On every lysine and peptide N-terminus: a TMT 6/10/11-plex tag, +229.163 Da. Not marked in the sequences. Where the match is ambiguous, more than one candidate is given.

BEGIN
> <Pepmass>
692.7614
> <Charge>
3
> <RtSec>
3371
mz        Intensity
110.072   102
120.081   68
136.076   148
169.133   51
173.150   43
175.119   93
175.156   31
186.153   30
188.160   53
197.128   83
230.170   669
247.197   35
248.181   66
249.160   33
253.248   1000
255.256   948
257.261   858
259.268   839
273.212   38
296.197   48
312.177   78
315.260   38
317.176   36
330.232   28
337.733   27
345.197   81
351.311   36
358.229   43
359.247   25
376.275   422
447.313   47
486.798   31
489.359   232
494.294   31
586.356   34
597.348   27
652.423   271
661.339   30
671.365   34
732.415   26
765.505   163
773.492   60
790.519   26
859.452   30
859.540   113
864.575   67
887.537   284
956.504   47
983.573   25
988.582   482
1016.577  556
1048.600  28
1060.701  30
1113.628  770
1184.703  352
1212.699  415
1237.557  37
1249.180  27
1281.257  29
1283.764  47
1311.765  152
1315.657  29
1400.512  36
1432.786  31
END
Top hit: DKANEPVVIYLK, probability 0.99
Calculated monoisotopic mass: 2075.2599 Da
Mass error: +1.2 ppm
Intensity explained: 51%
Protein: C2H2-type domain-containing protein (KIW84_057156, A0A9D4X544)
Residues: 40-51
Stretches of unproven order: K2-A3
Assignments:
| m/z | ion |
|---|---|
| 136.076 | immonium Y |
| 230.170 | intact tag |
| 296.197 | internal-PVV |
| 345.197 | b1+ |
| 359.247 | y1-NH3+ |
| 376.275 | y1+ |
| 489.359 | y2+ |
| 652.423 | y3+ |
| 765.505 | y4+ |
| 773.492 | b3+ |
| 859.540 | a4+ |
| 864.575 | y5+ |
| 887.537 | b4+ |
| 988.582 | a5+ |
| 1016.577 | b5+ |
| 1060.701 | y7+ |
| 1113.628 | b6+ |
| 1184.703 | a7+ |
| 1212.699 | b7+ |
| 1283.764 | a8+ |
| 1311.765 | b8+ |

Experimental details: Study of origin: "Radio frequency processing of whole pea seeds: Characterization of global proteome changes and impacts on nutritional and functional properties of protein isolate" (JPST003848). The sample is from Lathyrus oleraceus subsp. oleraceus. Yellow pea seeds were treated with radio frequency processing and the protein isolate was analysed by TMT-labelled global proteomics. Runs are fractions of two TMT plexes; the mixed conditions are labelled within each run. The sample: material: seed protein isolate. Protease: trypsin. For these measurements the instrument was Q Exactive.